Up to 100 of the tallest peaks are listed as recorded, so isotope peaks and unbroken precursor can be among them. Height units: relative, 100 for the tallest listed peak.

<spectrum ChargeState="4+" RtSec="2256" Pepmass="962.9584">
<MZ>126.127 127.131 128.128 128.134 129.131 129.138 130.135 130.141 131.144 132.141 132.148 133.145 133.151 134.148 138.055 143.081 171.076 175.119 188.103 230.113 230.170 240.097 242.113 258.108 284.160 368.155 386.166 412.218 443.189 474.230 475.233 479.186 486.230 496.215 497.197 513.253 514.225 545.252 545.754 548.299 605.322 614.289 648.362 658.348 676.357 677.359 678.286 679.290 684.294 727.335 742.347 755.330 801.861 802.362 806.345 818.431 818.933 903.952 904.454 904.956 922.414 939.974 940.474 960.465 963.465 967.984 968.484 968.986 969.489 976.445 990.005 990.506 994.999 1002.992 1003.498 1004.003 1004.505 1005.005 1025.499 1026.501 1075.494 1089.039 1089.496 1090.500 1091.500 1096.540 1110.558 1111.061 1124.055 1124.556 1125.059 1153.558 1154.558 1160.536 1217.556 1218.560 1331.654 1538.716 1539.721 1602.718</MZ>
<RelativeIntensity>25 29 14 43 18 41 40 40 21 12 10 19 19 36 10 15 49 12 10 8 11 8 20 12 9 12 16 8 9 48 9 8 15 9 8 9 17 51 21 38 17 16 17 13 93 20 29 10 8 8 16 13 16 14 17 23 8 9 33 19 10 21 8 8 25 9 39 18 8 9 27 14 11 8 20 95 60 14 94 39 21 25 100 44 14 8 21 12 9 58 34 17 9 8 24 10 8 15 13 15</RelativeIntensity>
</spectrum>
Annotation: 175.119 y1; 474.230 y4; 678.286 y6; 806.345 y7; 976.445 y9; 1089.496 y10; 545.252 y10++; 1160.536 y11; 1217.556 y12; 1602.718 y16; 801.861 y16++; 922.414 y19++; 967.984 b16++; 614.289 y6-CH4SO; 742.347 y7-CH4SO; 1025.499 y10-CH4SO; 513.253 y10-CH4SO++; 1096.540 y11-CH4SO; 1153.558 y12-CH4SO; 1538.716 y16-CH4SO; 658.348 b5-NH3; 994.999 b17-NH3++; 240.097 int. P[Oxidation]GS-H2O; 242.113 int. GAP[Oxidation]; 258.108 int. P[Oxidation]GS; 284.160 int. P[Oxidation]GL; 386.166 int. P[Oxidation]GSQ; 412.218 int. P[Oxidation]GLQ; 443.189 int. P[Oxidation]GSQG; 514.225 int. P[Oxidation]GSQGA; 126.127 reporter ion; 127.131 reporter ion; 128.128 reporter ion; 128.134 reporter ion; 129.131 reporter ion; 129.138 reporter ion; 130.135 reporter ion; 130.141 reporter ion; 131.144 reporter ion; 132.141 reporter ion; 132.148 reporter ion; 133.145 reporter ion; 133.151 reporter ion; 134.148 reporter ion; 475.233 y4 M+1; 545.754 y10++ M+1; 679.290 y6 M+1; 802.362 y16++ M+1; 1026.501 y10-CH4SO M+1; 1090.500 y10 M+1; 1091.500 y10 M+2; 1154.558 y12-CH4SO M+1; 1218.560 y12 M+1; 1539.721 y16-CH4SO M+1
Leading candidate: [TMTpro]-GANGAP[Oxidation]GNDGAK[TMTpro]GDAGAP[Oxidation]GAP[Oxidation]GSQGAP[Oxidation]GLQGM[Oxidation]P[Oxidation]GER
P(correct): 0.35
Precursor neutral mass: 3847.804 Da

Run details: Derived from Homo sapiens. enzyme=trypsin. Note that the data were acquired on Orbitrap Exploris 480 with HCD fragmentation.